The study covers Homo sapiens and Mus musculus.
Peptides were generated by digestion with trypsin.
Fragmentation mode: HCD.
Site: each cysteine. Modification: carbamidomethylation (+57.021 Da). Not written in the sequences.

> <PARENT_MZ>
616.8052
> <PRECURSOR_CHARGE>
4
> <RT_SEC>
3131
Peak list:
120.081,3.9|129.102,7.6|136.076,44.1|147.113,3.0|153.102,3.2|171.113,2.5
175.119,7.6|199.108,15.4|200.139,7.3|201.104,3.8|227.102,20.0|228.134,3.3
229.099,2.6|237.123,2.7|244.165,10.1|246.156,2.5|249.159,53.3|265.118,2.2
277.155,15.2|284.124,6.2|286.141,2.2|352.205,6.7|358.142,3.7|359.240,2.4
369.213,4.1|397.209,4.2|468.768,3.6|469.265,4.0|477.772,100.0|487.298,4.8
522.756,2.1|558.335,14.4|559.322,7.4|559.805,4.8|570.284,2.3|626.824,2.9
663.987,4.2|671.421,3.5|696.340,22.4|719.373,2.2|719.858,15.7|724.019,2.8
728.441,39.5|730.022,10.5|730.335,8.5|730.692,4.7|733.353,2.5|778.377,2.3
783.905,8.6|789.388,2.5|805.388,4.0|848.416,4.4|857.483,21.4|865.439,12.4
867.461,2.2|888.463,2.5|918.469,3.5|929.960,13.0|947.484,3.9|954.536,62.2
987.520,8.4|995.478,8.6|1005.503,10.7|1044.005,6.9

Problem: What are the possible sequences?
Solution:
* IYTPMEYKGELASYDMQLRR	99%

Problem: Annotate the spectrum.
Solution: 249.159 (a_2), 136.076 (immonium Y), 696.340 (y_17(3+)), 719.858 (y_12(2+)), 277.155 (b_2), 929.960 (y_15(2+)), 865.439 (y_14(2+)), 730.022 (y_18(3+)), 783.905 (y_13(2+)), 995.478 (y_16(2+)), 175.119 (y_1), 1044.005 (y_17(2+)), 352.205 (y_5(2+)), 663.987 (y_16(3+)), 358.142 (internal PME), 626.824 (y_10(2+)), 733.353 (b_13-H2O(2+)), 570.284 (y_9(2+))
Further peaks fit a co-eluting peptide: LYPEGLAQLAR [z=2] - 246.156 (y_2), 359.240 (y_3), 487.298 (y_4), 558.335 (y_5), 671.421 (y_6), 728.441 (y_7), 857.483 (y_8), 954.536 (y_9)